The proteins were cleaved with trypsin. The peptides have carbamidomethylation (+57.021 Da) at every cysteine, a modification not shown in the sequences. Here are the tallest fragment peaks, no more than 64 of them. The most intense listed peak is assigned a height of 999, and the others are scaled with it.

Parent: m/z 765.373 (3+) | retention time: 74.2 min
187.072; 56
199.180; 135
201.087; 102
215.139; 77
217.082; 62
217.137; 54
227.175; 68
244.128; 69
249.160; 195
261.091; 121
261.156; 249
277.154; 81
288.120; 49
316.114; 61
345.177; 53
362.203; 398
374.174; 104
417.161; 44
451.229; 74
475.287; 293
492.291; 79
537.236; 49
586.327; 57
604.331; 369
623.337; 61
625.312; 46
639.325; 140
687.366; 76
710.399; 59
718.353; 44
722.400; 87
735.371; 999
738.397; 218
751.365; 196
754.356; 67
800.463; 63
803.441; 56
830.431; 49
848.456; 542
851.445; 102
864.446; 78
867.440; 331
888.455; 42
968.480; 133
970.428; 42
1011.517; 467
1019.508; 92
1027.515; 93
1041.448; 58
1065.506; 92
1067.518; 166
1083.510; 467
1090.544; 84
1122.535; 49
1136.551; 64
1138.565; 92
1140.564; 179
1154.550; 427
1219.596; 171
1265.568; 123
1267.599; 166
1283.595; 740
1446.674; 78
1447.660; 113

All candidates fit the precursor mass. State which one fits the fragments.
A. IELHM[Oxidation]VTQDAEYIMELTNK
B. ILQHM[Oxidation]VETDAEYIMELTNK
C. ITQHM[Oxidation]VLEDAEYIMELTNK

Candidate B. Matched ions (b and y): 13 for A, 17 for B and 14 for C.

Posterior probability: 99%
Assignments:
DA internal	187.072
a2	199.180
AE internal	201.087
LT internal	215.139
TD internal	217.082
b2	227.175
y2-NH3	244.128
YI-CO internal	249.160
ME internal	261.091
y2	261.156
YI internal	277.154
TDA internal	288.120
DAE internal	316.114
y3-NH3	345.177
y3	362.203
IME internal	374.174
ETDA internal	417.161
y4	475.287
b4	492.291
EYIM internal	537.236
y5	604.331
b5	639.325
a6	710.399
y6	735.371
b6	738.397
b7-CH4SO	803.441
y7	848.456
b7	867.440
b8	968.480
y8	1011.517
b9-H2O	1065.506
b9	1083.510
b10-H2O	1136.551
y9	1140.564
b10	1154.550
b11-CH4SO	1219.596
b11	1283.595